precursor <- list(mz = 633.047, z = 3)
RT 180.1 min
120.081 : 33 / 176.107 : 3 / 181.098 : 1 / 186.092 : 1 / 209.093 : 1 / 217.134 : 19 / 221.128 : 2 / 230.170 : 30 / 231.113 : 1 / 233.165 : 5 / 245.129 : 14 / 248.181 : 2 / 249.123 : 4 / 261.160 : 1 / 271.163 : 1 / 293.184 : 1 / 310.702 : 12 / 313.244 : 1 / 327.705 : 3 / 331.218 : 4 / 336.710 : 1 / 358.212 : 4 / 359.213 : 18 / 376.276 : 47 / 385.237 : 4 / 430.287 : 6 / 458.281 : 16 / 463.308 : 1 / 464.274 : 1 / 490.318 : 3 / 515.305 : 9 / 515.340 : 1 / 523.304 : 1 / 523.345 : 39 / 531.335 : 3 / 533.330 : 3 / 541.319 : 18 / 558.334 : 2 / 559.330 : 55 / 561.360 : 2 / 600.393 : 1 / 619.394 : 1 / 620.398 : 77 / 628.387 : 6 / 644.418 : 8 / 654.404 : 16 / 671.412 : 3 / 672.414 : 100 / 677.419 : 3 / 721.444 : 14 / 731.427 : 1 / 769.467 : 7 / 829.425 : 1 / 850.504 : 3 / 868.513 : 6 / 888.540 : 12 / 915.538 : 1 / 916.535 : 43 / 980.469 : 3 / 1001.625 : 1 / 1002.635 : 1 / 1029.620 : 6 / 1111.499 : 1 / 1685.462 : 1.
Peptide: [TMT6plex]-EVTLPFLFTPFK[TMT6plex] (0.99)
Backbone bonds with an ion: 11 of 11 | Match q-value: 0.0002 | Organism: Homo sapiens | Neutral mass: 1896.119 Da | Order taken from the database: none
Annotated peaks: 376.276: y1; 523.345: y2; 620.398: y3; 310.702: y3++; 721.444: y4; 868.513: y5; 359.213: b1; 458.281: b2; 559.330: b3; 672.414: b4; 769.467: b5; 916.535: b6; 1029.620: b7; 850.504: y5-H2O; 541.319: b3-H2O; 654.404: b4-H2O; 331.218: a1; 430.287: a2; 531.335: a3; 644.418: a4; 888.540: a6; 1001.625: a7; 217.134: internal PF-CO; 221.128: internal FT-CO; 231.113: internal FT-H2O; 233.165: internal FL-CO; 245.129: internal PF; 249.123: internal FT; 261.160: internal FL; 358.212: internal LPF; 120.081: Imm-F; 230.170: tag ion; 1002.635: a7 13C

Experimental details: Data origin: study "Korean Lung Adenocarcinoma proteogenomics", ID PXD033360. Source species: Homo sapiens. Recorded for this sample: material: lung tissue; clinical group: never-smoker lung adenocarcinoma without EGFR or ALK alteration; extract: tryptic peptides, high-pH reversed-phase fraction, global proteome; fraction: 4. For digestion, trypsin was used. Fragmentation: HCD; instrument: Q Exactive.